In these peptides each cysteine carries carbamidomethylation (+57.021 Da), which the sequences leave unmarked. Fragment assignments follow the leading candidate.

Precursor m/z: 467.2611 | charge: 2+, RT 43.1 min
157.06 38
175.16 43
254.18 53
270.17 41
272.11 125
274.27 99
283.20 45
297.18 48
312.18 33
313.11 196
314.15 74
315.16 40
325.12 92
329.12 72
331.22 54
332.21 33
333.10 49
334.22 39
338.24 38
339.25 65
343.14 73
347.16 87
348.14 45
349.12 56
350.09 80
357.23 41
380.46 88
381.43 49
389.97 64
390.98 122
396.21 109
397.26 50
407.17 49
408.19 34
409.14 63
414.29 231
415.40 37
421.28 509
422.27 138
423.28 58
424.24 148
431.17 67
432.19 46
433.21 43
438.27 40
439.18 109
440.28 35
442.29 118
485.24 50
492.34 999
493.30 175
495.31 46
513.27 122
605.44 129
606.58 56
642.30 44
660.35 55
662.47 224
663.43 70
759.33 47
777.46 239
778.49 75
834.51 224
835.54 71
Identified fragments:
* 175.16 = y(1) +R
* 274.27 = y(2) +V
* 421.28 = y(3) +F
* 492.34 = y(4) +A
* 605.44 = y(5) +L
* 662.47 = y(6) +G
* 777.46 = y(7) +D
* 834.51 = y(8) +G
* 272.11 = b(3) +VGD
* 329.12 = b(4) +G
* 442.29 = b(5) +L
* 513.27 = b(6) +A
* 660.35 = b(7) +F
* 254.18 = b(3)-18
* 424.24 = b(5)-18
* 495.31 = b(6)-18
* 642.30 = b(7)-18
* 414.29 = a(5)
* 422.27 = y(3) isotope
* 493.30 = y(4) isotope
* 606.58 = y(5) isotope
* 663.43 = y(6) isotope
* 778.49 = y(7) isotope
* 835.54 = y(8) isotope
Hits:
1. VGDGLAFVR (high, 99%)
Molecular formula: C42H68N12O12 | Calculated mass: 932.5080 Da | Precursor mass error: -0.3 ppm | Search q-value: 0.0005

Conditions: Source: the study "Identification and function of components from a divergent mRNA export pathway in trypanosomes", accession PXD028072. The sample is from Trypanosoma cruzi Dm28c. Sample details: strain: Dm28c; genotype: wild type. Digest: trypsin. The instrument in this experiment was LTQ Orbitrap XL ETD. Fragment tolerance: 0.5 m/z.